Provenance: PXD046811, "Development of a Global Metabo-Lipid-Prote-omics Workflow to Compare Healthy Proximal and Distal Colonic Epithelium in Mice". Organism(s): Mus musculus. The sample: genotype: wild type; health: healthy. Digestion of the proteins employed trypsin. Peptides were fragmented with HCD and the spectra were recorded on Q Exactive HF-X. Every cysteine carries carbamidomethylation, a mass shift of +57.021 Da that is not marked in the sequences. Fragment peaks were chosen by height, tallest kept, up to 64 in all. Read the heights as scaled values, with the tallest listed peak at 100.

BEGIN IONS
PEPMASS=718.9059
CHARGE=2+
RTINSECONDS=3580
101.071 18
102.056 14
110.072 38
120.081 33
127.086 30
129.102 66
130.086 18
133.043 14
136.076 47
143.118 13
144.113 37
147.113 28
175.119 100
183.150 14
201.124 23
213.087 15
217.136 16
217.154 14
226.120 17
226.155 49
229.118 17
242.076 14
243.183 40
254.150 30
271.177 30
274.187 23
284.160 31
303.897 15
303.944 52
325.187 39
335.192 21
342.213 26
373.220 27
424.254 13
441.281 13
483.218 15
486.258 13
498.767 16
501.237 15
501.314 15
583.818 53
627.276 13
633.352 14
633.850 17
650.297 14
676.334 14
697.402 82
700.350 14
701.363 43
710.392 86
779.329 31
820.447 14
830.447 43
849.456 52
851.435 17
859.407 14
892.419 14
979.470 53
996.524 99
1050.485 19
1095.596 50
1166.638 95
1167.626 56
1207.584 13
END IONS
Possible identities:
  K[+43.0058]VAVFFSNKPTR: 0.75
  [+43.0058]-KVAVFFSNKPTR: 0.05
The peaks do not settle the modification site.
Source protein: Collagen alpha-3(VI) chain (Col6a3, E9PWQ3) | Measured neutral mass: 1435.797 Da
Annotated peaks, taking the likeliest candidate:
120.081  imm F
144.113  a1
175.119  y1
226.155  internal KP
243.183  a2
254.150  b2-NH3
271.177  b2
325.187  b3-NH3
342.213  b3
373.220  y3
424.254  b4-NH3
441.281  b4
498.767  y8++
501.314  y4
583.818  y10++
633.352  y11++
633.850  y11++ M+1
710.392  precursor-NH3++
849.456  y7
996.524  y8
1095.596  y9
1166.638  y10